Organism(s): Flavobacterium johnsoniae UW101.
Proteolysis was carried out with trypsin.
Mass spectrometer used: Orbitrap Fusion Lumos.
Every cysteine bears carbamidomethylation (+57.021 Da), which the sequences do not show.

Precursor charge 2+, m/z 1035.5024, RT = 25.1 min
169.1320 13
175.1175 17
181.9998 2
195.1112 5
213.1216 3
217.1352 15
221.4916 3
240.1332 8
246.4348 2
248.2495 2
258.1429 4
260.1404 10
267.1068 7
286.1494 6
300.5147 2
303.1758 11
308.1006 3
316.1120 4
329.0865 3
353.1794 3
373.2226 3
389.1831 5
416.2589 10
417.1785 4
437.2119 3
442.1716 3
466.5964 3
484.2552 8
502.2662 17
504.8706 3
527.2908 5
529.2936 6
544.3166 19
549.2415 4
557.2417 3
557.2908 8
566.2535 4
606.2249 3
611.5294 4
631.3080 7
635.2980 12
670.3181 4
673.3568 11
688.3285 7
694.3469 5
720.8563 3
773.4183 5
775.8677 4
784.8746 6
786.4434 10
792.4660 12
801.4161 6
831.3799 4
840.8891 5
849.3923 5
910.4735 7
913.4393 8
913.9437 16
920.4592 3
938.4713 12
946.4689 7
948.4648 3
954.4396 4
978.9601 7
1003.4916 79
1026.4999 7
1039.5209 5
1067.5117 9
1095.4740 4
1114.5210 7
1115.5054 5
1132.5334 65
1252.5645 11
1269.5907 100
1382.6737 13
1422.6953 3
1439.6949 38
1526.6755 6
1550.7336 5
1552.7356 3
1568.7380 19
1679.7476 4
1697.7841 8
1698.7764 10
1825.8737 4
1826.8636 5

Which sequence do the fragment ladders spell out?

The precursor is at m/z 1035.5024, its charge is 2+, and its neutral mass is 2068.990 Da.

The y series is read from the C-terminus and starts from water plus a proton (19.018):
y1 175.1175: +156.0997 = R
y2 303.1758: +128.0583 = Q
y3 416.2589: +113.0831 = L/I
y4 544.3166: +128.0577 = Q
y5 673.3568: +129.0402 = E
y6 786.4434: +113.0866 = L/I
y7 946.4689: +160.0255 = C(+57.02)
y8 1003.4916: +57.0227 = G
y9 1132.5334: +129.0418 = E
y10 1269.5907: +137.0573 = H
y11 1382.6737: +113.0830 = L/I
y12 1439.6949: +57.0212 = G
y13 1568.7380: +129.0431 = E
y14 1697.7841: +129.0461 = E
y15 1825.8737: +128.0896 = K
What is left from the last y ion to MH+: 244.12 = a gap that could be F + P, or L/I + M

The b-ion series, read from the N-terminus, with a start of 1.007 (one proton):
b? 373.2226: +372.2153 = an unassigned stretch
b? 502.2662: +129.0436 = E
b? 631.3080: +129.0418 = E
b? 688.3285: +57.0205 = G
b? 801.4161: +113.0876 = L/I
b? 938.4713: +137.0552 = H
b? 1067.5117: +129.0404 = E
b? 1526.6755: +459.1638 = an unassigned stretch

Putting the steps together: {244.12}KEEGLHEGCLEQLQR. This is not a full sequence. L stands for leucine or isoleucine, which have the same mass.

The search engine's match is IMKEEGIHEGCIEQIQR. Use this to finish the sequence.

244.12 = IM (calculated 244.125)
The whole peptide comes to 2069.003 Da, against 2068.990 measured.

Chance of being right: 0.99
Peaks accounted for:
175.1175 y1
303.1758 y2
416.2589 y3
544.3166 y4
673.3568 y5
786.4434 y6
946.4689 y7
1003.4916 y8
1132.5334 y9
1269.5907 y10
635.2980 y10(2+)
1382.6737 y11
1439.6949 y12
1568.7380 y13
784.8746 y13(2+)
1697.7841 y14
849.3923 y14(2+)
1825.8737 y15
913.4393 y15(2+)
978.9601 y16(2+)
373.2226 b3
502.2662 b4
631.3080 b5
688.3285 b6
801.4161 b7
938.4713 b8
1067.5117 b9
1526.6755 b13
286.1494 y2-NH3
527.2908 y4-NH3
1114.5210 y9-H2O
1115.5054 y9-NH3
1252.5645 y10-NH3
1550.7336 y13-H2O
775.8677 y13-H2O(2+)
484.2552 b4-H2O
670.3181 b6-H2O
920.4592 b8-H2O
217.1352 a2
773.4183 a7
910.4735 a8
1039.5209 a9
1026.4999 p-H2O(2+)
240.1332 internal KE-H2O
258.1429 internal KE
260.1404 internal MK
267.1068 internal HE
316.1120 internal EEG
389.1831 internal MKE
437.2119 internal EGIH
913.9437 y15(2+) 13C
1698.7764 y14 13C
1826.8636 y15 13C